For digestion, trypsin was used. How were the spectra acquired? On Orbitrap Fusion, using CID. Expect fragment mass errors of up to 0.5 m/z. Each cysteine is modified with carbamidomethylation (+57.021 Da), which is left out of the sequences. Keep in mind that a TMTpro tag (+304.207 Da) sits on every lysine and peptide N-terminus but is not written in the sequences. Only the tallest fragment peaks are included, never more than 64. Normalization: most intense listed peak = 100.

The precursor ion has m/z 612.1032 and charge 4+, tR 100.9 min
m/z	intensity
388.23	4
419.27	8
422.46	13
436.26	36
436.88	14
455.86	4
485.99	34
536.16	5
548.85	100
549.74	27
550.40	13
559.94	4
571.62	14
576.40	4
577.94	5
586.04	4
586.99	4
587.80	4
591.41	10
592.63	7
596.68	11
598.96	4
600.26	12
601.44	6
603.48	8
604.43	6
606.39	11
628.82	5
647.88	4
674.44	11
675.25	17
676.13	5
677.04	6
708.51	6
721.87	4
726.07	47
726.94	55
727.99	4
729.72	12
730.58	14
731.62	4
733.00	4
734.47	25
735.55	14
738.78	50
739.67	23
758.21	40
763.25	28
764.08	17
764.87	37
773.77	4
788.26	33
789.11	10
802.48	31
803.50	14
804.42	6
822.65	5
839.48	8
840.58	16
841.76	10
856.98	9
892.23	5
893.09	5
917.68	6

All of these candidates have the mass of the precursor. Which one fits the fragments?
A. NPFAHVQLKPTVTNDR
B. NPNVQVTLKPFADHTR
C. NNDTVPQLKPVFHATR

Result: A, NPFAHVQLKPTVTNDR.

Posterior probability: 99%
Annotation:
y7: 802.48
y9 2+: 674.44
y10 2+: 738.78
y11 2+: 788.26
y12 2+: 856.98
y12 3+: 571.62
y13 2+: 892.23
b1: 419.27
b4: 734.47
b5 2+: 436.26
b6 2+: 485.99
b8 2+: 606.39
b9 2+: 822.65
b9 3+: 548.85
b4 iso1: 735.55
y7 iso1: 803.50